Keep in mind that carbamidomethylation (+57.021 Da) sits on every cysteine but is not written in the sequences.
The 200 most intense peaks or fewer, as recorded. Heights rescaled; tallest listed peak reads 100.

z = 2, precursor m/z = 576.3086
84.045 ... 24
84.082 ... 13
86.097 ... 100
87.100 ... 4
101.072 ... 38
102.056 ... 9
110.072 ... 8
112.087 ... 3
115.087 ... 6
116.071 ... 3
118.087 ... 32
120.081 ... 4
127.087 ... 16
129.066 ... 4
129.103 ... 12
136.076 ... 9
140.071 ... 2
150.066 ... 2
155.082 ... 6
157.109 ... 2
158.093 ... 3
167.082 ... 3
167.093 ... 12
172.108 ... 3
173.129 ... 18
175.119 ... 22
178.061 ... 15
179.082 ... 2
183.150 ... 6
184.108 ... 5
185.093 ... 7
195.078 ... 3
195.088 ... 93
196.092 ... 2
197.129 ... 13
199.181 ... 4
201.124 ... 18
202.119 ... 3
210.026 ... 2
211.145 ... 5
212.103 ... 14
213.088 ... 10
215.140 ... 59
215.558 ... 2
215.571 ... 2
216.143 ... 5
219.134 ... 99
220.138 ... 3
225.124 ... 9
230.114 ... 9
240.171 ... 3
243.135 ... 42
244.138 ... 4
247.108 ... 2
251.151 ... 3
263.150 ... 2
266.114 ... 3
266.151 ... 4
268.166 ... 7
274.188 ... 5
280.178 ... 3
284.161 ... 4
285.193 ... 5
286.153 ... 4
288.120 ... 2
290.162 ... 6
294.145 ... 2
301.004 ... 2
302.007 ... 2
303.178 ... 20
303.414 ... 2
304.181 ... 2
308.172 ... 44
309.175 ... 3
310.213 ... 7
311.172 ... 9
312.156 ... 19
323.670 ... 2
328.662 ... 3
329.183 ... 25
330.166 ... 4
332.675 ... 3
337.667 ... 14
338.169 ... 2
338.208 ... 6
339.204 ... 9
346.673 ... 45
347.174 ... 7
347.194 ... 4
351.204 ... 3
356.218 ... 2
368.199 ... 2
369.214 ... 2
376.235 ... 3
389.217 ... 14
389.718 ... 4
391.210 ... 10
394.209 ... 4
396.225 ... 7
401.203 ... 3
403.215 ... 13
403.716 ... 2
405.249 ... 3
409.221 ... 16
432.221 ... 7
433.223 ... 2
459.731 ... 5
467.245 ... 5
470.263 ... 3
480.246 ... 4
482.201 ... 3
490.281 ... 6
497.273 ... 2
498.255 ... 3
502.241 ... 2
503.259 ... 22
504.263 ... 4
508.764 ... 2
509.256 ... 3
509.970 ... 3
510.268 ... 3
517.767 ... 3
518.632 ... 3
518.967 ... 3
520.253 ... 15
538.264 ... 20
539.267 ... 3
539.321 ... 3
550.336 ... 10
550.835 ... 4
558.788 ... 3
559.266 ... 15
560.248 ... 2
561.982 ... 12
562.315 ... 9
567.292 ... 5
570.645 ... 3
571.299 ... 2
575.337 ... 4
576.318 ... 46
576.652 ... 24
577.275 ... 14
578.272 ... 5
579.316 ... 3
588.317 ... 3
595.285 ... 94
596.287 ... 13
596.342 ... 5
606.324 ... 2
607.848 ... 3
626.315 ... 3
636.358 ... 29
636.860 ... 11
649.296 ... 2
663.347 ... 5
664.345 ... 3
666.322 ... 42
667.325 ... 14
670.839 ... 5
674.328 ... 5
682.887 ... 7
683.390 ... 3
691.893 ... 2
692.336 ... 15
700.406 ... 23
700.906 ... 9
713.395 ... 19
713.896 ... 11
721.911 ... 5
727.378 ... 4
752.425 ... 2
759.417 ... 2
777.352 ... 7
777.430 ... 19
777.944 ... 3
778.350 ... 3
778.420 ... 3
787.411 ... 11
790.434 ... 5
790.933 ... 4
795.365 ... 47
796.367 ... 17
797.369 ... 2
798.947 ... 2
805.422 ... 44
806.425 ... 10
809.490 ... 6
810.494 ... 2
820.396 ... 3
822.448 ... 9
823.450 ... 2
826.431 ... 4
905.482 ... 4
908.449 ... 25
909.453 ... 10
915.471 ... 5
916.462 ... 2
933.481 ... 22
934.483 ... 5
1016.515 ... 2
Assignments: imm E-H2O at 84.045; imm L/I at 86.097; imm L/I M+1 at 87.100; imm Q at 101.072; imm E at 102.056; imm H at 110.072; y1+ at 118.087; int GP-CO at 127.087; int GP at 155.082; a2+ at 167.093; int PL-CO at 183.150; b2+ at 195.088; b2+ M+1 at 196.092; int IT-H2O at 197.129; y2-H2O+ at 201.124; int QT-CO at 202.119; int PL at 211.145; int QT-H2O at 212.103; int IT at 215.140; int IT M+1 at 216.143; y2+ at 219.134; y2+ M+1 at 220.138; int QT at 230.114; int HI at 251.151; int GPL at 268.166; a3+ at 280.178; int TEG at 288.120; b3-H2O+ at 290.162; b3+ at 308.172; b3+ M+1 at 309.175; y3-H2O+ at 329.183; y3-NH3+ at 330.166; b7-H2O++ at 337.667; b7-H2O++ M+1 at 338.169; int PLQ at 339.204; b7++ at 346.673; b7++ M+1 at 347.174; y3+ at 347.194; b4-H2O+ at 391.210; b8-H2O++ at 394.209; int GPLQ at 396.225; int ITEG at 401.203; b8++ at 403.215; b8++ M+1 at 403.716; b4+ at 409.221; b9++ at 467.245; b10-H2O++ at 508.764; b10-NH3++ at 509.256; a5+ at 510.268; b10++ at 517.767; b5-H2O+ at 520.253; b5+ at 538.264; b5+ M+1 at 539.267; y5-H2O+ at 539.321; a6+ at 567.292; b6+ at 595.285; b6+ M+1 at 596.287; y6-H2O+ at 596.342; a7+ at 664.345; b7-H2O+ at 674.328; b7+ at 692.336; a8+ at 777.430; b8-H2O+ at 787.411; b8+ at 805.422; b8+ M+1 at 806.425; y8-H2O+ at 826.431; a9+ at 905.482; b9-H2O+ at 915.471; b9-NH3+ at 916.462; b9+ at 933.481; b9+ M+1 at 934.483; b10-H2O+ at 1016.515
Proposed peptide: GHITEGPLQTV
Confidence in the match: 99%
PTMs: none; Formula: C50H82N14O17; Monoisotopic mass: 1150.5982 Da; Protein's organism: Candidatus Nitrospira; Residues the ladder does not order: G1-H2

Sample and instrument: Sample origin: Candidatus Nitrospira inopinata. Peptides were generated by digestion with trypsin. Spectra were recorded on Q Exactive HF using HCD fragmentation.